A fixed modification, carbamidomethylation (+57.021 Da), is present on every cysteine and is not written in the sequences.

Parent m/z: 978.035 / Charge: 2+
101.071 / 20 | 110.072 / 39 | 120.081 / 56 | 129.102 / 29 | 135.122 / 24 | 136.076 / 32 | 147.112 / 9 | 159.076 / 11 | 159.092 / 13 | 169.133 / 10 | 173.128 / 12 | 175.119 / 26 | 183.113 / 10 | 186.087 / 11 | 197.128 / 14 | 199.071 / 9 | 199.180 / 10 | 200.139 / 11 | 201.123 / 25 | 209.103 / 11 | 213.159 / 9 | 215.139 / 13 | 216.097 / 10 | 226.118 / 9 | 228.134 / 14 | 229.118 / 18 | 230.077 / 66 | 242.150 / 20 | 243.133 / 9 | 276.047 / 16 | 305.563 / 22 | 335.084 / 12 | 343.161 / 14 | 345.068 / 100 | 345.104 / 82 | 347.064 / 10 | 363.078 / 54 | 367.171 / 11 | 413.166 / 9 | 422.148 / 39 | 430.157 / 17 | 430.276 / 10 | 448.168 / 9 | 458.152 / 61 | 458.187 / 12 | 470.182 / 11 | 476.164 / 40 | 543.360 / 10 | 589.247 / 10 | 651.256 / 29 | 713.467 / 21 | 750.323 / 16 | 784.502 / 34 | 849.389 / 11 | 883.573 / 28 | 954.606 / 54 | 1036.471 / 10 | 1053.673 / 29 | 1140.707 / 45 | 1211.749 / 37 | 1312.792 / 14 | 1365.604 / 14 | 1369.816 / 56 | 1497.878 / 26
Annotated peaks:
m/z 175.119: y1 +R
m/z 430.276: y4 +AAL
m/z 543.360: y5 +L
m/z 713.467: y7 +GL
m/z 784.502: y8 +A
m/z 883.573: y9 +V
m/z 954.606: y10 +A
m/z 1053.673: y11 +V
m/z 1140.707: y12 +S
m/z 1211.749: y13 +A
m/z 1312.792: y14 +T
m/z 1369.816: y15 +G
m/z 1497.878: y16 +Q
m/z 230.077: b2 +ND
m/z 345.104: b3 +D
m/z 458.187: b4 +I
m/z 228.134: internal VAG
m/z 242.150: internal AVA
m/z 101.071: immonium Q
First choice: NDDIQGTASVAVAGLLAALR
How sure: 80%
Lower-ranked matches: NDDIQGTASVAVAGILAALR, 20%
Leucine and isoleucine cannot be told apart here.
Measured neutral mass: 1954.055 Da

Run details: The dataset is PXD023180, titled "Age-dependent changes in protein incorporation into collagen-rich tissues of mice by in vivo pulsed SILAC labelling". Source species: Mus musculus. Bone/cartilage: DTT/IAA, 4 M GuHCl, trypsin; plasma and cryomilled skin: urea/SDS extraction, methanol/chloroform precipitation, trypsin; C18 SPE. Nano-LC (50 cm EASY-Spray, 60 min gradient) on Orbitrap Fusion Lumos or Q Exactive HF. Protein digestion was performed with trypsin. Ion dissociation was performed by HCD.